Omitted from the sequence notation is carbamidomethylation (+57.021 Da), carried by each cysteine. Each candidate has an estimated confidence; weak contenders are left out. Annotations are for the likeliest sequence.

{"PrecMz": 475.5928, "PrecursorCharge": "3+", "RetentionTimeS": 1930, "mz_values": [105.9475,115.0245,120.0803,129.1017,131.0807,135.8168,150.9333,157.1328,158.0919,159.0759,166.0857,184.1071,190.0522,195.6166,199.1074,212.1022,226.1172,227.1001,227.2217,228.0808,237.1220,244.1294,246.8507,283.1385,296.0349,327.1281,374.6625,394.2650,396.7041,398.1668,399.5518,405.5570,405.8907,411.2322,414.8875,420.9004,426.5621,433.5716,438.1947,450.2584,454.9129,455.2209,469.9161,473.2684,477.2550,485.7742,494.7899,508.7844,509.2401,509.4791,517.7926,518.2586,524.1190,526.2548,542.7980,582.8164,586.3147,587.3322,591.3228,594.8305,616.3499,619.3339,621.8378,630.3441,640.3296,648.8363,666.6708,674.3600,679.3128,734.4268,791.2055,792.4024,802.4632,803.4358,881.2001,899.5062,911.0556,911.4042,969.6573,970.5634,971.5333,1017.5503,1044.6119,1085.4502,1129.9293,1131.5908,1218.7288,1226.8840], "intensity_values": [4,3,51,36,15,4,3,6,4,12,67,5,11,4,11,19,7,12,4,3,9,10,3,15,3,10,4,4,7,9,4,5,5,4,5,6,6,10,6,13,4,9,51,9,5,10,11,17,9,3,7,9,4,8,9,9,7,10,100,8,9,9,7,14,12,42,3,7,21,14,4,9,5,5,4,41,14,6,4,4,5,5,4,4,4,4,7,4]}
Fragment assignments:
- imm(F), 120.0803
- internal SA-CO, 131.0807
- internal SA, 159.0759
- y1, 166.0857
- internal PN-CO, 184.1071
- internal PN, 212.1022
- b2-H2O, 226.1172
- b2-NH3, 227.1001
- y2, 237.1220
- b2, 244.1294
- internal PNA, 283.1385
- internal DPN, 327.1281
- internal DPNA, 398.1668
- internal NAPK, 411.2322
- b4-NH3, 438.1947
- y8++, 450.2584
- b4, 455.2209
- prec-NH3+++, 469.9161
- y9-NH3++, 477.2550
- y9++, 485.7742
- b5-NH3, 509.2401
- y5, 518.2586
- b5, 526.2548
- y10++, 542.7980
- y11-NH3++, 582.8164
- b11-NH3++, 586.3147
- y11++, 591.3228
- b11++, 594.8305
- b12-NH3++, 621.8378
- b12++, 630.3441
- y12-NH3++, 640.3296
- y12++, 648.8363
- y6, 674.3600
- y7, 802.4632
- y8, 899.5062
Candidates:
* KDPNAPKRPPSAF, probability 99%
PTMs: none
Formula: C64H101N19O18
Mass error: -0.4 ppm
Intensity explained: 63%
Cleavages seen: 10 of 12
Observed mass: 1423.757 Da

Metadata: Sample source (organism): Homo sapiens. Method used for fragmentation: HCD.